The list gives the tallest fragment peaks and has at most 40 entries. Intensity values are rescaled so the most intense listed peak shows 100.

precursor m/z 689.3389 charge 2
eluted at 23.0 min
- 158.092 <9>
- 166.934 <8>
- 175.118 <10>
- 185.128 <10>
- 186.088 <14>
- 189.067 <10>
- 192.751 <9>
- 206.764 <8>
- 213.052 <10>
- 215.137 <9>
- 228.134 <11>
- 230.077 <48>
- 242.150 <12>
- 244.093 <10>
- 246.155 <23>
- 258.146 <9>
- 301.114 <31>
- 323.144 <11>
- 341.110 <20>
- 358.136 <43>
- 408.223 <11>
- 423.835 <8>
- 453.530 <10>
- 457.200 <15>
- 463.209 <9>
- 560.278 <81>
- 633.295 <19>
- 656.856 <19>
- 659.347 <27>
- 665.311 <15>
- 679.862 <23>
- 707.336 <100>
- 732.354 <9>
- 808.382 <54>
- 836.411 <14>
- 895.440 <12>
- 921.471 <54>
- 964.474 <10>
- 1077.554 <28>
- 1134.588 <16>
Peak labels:
  408.223 y3 +NFK
  707.336 y6 +PSD
  808.382 y7 +T
  921.471 y8 +L
  1077.554 y10 +GV
  230.077 b2 +ND
  301.114 b3 +A
  358.136 b4 +G
  457.200 b5 +V
  213.052 b2-NH3
  341.110 b4-NH3
  215.137 LT internal
  228.134 AGV internal
  244.093 DAG internal
Plausible peptides:
1. NDAGVLTPSDNFK: almost certain
Monoisotopic mass: 1376.6572 Da
Error: +4.4 ppm
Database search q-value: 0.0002
Residues the ladder does not order: N1-D2, P8-D10, N11-K13

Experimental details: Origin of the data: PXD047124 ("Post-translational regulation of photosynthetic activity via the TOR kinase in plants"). The sample analysed here came from Nicotiana benthamiana. Sample details: material: leaf; treatment: biotin labelling; extract: streptavidin enrichment of biotinylated proteins. Protease for the digest: trypsin. Instrument: Q Exactive; fragmentation: HCD.